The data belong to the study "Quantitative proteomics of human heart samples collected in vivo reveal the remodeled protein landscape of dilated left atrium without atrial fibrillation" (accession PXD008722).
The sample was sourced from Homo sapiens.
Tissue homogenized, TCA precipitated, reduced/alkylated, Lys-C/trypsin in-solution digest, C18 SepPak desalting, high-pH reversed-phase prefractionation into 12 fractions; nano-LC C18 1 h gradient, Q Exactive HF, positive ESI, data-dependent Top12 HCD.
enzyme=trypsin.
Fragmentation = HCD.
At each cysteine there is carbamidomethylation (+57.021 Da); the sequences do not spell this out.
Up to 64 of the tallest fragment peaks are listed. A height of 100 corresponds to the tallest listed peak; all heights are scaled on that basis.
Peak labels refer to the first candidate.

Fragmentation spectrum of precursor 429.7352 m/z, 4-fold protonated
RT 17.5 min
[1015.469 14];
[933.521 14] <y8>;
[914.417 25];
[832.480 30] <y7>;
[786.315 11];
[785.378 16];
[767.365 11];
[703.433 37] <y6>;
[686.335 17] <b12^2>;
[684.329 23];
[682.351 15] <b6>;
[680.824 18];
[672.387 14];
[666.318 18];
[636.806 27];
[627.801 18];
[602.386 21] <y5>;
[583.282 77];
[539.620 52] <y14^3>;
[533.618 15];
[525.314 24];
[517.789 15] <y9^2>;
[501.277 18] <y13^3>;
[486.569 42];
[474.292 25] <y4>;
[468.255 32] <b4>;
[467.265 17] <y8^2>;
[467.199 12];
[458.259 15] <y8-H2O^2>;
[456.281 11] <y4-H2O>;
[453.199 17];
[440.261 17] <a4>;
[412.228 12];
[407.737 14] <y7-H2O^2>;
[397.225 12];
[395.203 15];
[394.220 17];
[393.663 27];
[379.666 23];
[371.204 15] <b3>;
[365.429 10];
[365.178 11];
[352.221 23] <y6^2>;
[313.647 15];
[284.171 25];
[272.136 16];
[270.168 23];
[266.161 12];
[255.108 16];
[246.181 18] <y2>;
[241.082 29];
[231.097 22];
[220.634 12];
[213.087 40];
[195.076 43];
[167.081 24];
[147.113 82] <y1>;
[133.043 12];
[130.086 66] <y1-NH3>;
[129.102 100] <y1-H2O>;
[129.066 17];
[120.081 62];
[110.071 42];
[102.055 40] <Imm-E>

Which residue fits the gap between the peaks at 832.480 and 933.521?
The observed gap, 101.041, agrees with the residue mass of threonine (T), 101.048.

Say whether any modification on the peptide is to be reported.
None.

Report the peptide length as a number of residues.
The peptide has 15 residues.

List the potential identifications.
VDRPVDTTETKEVVK
Probability correct: 98%

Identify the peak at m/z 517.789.
m/z 517.789 is identified as y9^2, representing the last 9 residues (TTETKEVVK), charge 2+.

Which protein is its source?
Titin (TTN, Q8WZ42), residues 1964 to 1978.